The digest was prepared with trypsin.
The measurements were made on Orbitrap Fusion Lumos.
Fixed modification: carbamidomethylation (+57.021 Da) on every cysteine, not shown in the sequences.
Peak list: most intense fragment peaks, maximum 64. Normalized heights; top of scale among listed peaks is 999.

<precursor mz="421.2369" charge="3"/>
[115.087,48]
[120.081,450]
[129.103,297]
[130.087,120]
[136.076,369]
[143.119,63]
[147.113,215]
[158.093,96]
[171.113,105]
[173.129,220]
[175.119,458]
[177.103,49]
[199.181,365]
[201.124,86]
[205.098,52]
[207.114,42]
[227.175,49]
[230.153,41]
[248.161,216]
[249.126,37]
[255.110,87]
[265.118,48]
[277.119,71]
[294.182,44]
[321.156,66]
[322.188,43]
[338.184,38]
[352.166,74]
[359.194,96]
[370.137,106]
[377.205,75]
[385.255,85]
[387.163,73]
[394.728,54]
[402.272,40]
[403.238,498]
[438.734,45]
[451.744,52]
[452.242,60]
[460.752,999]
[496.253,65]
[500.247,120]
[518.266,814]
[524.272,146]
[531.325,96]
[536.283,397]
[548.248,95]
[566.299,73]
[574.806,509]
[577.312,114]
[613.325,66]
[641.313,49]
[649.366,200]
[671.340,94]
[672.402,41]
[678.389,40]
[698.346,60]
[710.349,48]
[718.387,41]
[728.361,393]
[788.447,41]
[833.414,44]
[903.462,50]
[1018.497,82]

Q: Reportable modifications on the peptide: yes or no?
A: Negative.

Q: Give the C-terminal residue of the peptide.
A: Residue: arginine (R).

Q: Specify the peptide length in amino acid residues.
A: Number of residues: 10.

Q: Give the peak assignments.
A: {"175.119": "y1", "338.184": "y2", "536.283": "y4", "649.366": "y5", "403.238": "y6 2+", "460.752": "y7 2+", "518.266": "y8 2+", "574.806": "y9 2+", "227.175": "b2", "613.325": "b5", "158.093": "y1-NH3", "321.156": "y2-NH3", "788.447": "y6-NH3", "394.728": "y6-NH3 2+", "903.462": "y7-NH3", "451.744": "y7-H2O 2+", "452.242": "y7-NH3 2+", "1018.497": "y8-NH3", "566.299": "y9-NH3 2+", "199.181": "a2", "265.118": "internal-TY", "387.163": "internal-DDR", "500.247": "internal-IDDR", "136.076": "immonium Y"}

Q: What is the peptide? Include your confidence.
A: IIDDRLPTYR
Certainty: secure, 99%
Also possible: nothing close

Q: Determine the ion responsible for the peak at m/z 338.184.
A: m/z 338.184 is identified as y2, representing the last 2 residues (YR), charge 1+.

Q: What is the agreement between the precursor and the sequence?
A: The theoretical value, m/z 421.2348, yields a relative error of +4.9 ppm.

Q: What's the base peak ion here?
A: It is y7 2+ at m/z 460.752: the last 7 residues (DRLPTYR), charge 2+.